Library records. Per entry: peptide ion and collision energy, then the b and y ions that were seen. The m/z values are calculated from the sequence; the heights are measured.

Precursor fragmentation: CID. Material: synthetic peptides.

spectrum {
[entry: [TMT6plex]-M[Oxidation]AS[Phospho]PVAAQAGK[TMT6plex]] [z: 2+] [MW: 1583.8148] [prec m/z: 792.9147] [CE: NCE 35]
peak_mz	Height	Annotation
376.276	3.0	y1
377.206	4.0	b1
433.297	5.0	y2
448.243	2.0	b2
504.334	5.0	y3
615.241	2.0	b3
632.393	5.0	y4
703.430	14.0	y5
712.294	100.0	b4
774.467	13.0	y6
811.362	3.0	b5
882.399	5.0	b6
953.436	4.0	b7
970.588	76.0	y8
1081.495	2.0	b8
1137.587	1.0	y9
1152.532	1.0	b9
1208.624	2.0	y10
1209.554	2.0	b10
}

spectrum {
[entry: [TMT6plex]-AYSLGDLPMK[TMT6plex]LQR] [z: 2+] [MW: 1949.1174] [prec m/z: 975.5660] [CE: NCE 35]
peak_mz	Height	Annotation
301.207	6.0	b1
416.262	2.0	y3
464.271	12.0	b2
501.310	1.0	y6++
551.303	12.0	b3
557.852	17.0	y7++
615.366	2.0	y8++
643.876	1.0	y9++
664.387	10.0	b4
700.418	2.0	y10++
721.408	5.0	b5
743.934	1.0	y11++
767.939	3.0	b10++
773.519	4.0	y4
824.481	4.0	b11++
825.466	6.0	y12++
836.435	100.0	b6
888.510	10.0	b12++
904.560	2.0	y5
949.519	17.0	b7
1001.613	29.0	y6
1114.697	96.0	y7
1177.612	2.0	b9
1229.724	4.0	y8
1286.745	15.0	y9
1399.829	6.0	y10
1486.861	9.0	y11
1534.870	2.0	b10
1647.954	1.0	b11
1649.925	8.0	y12
1776.013	5.0	b12
}

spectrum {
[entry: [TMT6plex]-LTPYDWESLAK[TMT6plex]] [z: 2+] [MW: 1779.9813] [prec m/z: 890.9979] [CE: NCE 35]
peak_mz	Height	Annotation
343.254	17.0	b1
376.276	20.0	y1
444.302	25.0	b2
447.313	12.0	y2
560.397	10.0	y3
647.429	25.0	y4
704.418	4.0	b4
719.874	3.0	y10++
776.472	10.0	y5
819.445	100.0	b5
962.551	100.0	y6
1005.524	4.0	b6
1077.578	9.0	y7
1134.567	15.0	b7
1221.599	5.0	b8
1240.641	4.0	y8
1334.683	5.0	b9
1337.694	60.0	y9
1405.720	11.0	b10
1438.742	20.0	y10
}

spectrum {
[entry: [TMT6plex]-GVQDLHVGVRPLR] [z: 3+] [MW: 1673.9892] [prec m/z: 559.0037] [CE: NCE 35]
peak_mz	Height	Annotation
175.119	5.0	y1
287.192	2.0	b1
349.227	2.0	y6++
385.256	7.0	y3
386.260	5.0	b2
398.761	4.0	y7++
440.248	23.0	b6++
467.291	6.0	y8++
489.782	6.0	b7++
514.319	10.0	b3
518.293	5.0	b8++
523.833	100.0	y9++
541.357	8.0	y4
567.827	2.0	b9++
581.346	3.0	y10++
629.346	90.0	b4
640.425	4.0	y5
645.878	9.0	b10++
694.404	5.0	b11++
694.910	2.0	y12++
697.447	6.0	y6
742.430	25.0	b5
750.946	19.0	b12++
796.515	4.0	y7
879.489	2.0	b6
}

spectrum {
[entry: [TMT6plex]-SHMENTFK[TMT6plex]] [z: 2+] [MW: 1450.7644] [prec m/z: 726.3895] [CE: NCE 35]
peak_mz	Height	Annotation
317.202	34.8	b1
376.276	67.4	y1
414.697	1.1	b5++
434.242	1.1	y5++
454.261	58.7	b2
465.221	1.1	b6++
499.763	1.1	y6++
523.344	68.5	y2
538.755	3.3	b7++
568.292	35.9	y7++
585.302	54.3	b3
624.392	52.2	y3
714.344	64.1	b4
738.435	77.2	y4
828.387	31.5	b5
867.477	100.0	y5
929.435	26.1	b6
998.518	93.5	y6
1076.503	30.4	b7
1135.577	53.3	y7
}

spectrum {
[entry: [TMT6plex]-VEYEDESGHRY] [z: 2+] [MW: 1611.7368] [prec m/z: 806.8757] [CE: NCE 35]
peak_mz	Height	Annotation
329.239	10.0	b1
338.182	2.0	y2
458.281	19.0	b2
475.241	3.0	y3
532.263	4.0	y4
578.239	1.0	y9++
619.295	34.0	y5
621.345	7.0	b3
638.288	6.0	b9++
642.760	2.0	y10++
716.339	44.0	b10++
748.337	77.0	y6
750.387	18.0	b4
863.364	15.0	y7
865.414	100.0	b5
992.407	7.0	y8
994.457	28.0	b6
1081.489	5.0	b7
1138.510	10.0	b8
1155.470	22.0	y9
1275.569	5.0	b9
1284.513	18.0	y10
}

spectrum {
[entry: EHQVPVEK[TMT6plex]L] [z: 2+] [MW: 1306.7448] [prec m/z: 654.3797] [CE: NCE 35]
peak_mz	Height	Annotation
267.109	9.0	b2
359.239	3.0	y4++
395.167	15.0	b3
407.765	3.0	y5++
457.300	1.0	y6++
489.360	6.0	y2
494.236	33.0	b4
521.329	2.0	y7++
588.832	21.0	b8++
589.858	13.0	y8++
591.289	8.0	b5
618.402	8.0	y3
690.357	1.0	b6
717.471	1.0	y4
814.524	100.0	y5
819.400	1.0	b7
913.592	12.0	y6
1041.651	10.0	y7
}

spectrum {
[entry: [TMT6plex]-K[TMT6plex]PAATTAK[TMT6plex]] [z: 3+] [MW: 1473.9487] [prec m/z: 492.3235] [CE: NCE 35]
peak_mz	Height	Annotation
188.642	10.0	y1++
294.218	73.3	b1++
342.744	10.0	b2++
360.726	3.3	y5++
376.276	56.7	y1
378.263	53.3	b3++
396.245	13.3	y6++
413.781	100.0	b4++
444.771	33.3	y7++
447.313	56.7	y2
464.305	83.3	b5++
514.829	33.3	b6++
548.361	53.3	y3
550.347	20.0	b7++
587.428	63.3	b1
649.408	60.0	y4
720.445	20.0	y5
755.518	3.3	b3
791.482	10.0	y6
826.555	10.0	b4
888.535	86.7	y7
927.603	3.3	b5
1099.688	3.3	b7
}

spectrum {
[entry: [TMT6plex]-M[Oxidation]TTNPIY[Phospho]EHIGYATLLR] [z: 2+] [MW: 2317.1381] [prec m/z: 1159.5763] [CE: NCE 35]
peak_mz	Height	Annotation
377.206	15.0	b1
401.287	8.0	y3
453.774	2.0	y8++
478.253	5.0	b2
502.335	17.0	y4
573.372	19.0	y5
579.301	7.0	b3
586.825	12.0	y10++
693.344	42.0	b4
706.810	9.0	b9++
708.340	5.0	y11++
736.435	19.0	y6
763.352	2.0	b10++
764.882	2.0	y12++
790.397	16.0	b5
791.862	8.0	b11++
793.457	80.0	y7
813.408	12.0	y13++
870.429	2.0	y14++
873.394	15.0	b12++
903.481	22.0	b6
906.541	33.0	y8
908.913	10.0	b13++
920.953	7.0	y15++
959.436	3.0	b14++
971.477	18.0	y16++
1015.978	71.0	b15++
1043.600	89.0	y9
1072.521	11.0	b16++
1146.510	16.0	b7
1172.642	25.0	y10
1275.553	30.0	b8
1412.612	24.0	b9
1415.672	32.0	y11
1525.696	33.0	b10
1528.756	22.0	y12
1582.717	6.0	b11
1625.809	100.0	y13
1739.852	19.0	y14
1745.781	8.0	b12
1816.818	5.0	b13
1840.899	5.0	y15
1917.865	1.0	b14
1941.947	17.0	y16
}

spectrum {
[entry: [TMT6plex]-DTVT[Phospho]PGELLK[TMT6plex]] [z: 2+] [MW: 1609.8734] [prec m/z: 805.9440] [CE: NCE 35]
peak_mz	Height	Annotation
345.197	6.0	b1
376.276	13.0	y1
446.245	4.0	b2
489.360	6.0	y2
545.313	7.0	b3
602.444	9.0	y3
633.849	1.0	y9++
726.327	4.0	b4
731.486	5.0	y4
788.508	13.0	y5
880.401	2.0	b6
885.561	100.0	y6
1009.444	4.0	b7
1066.575	3.0	y7
1122.528	2.0	b8
1165.643	2.0	y8
1235.612	5.0	b9
1266.691	2.0	y9
}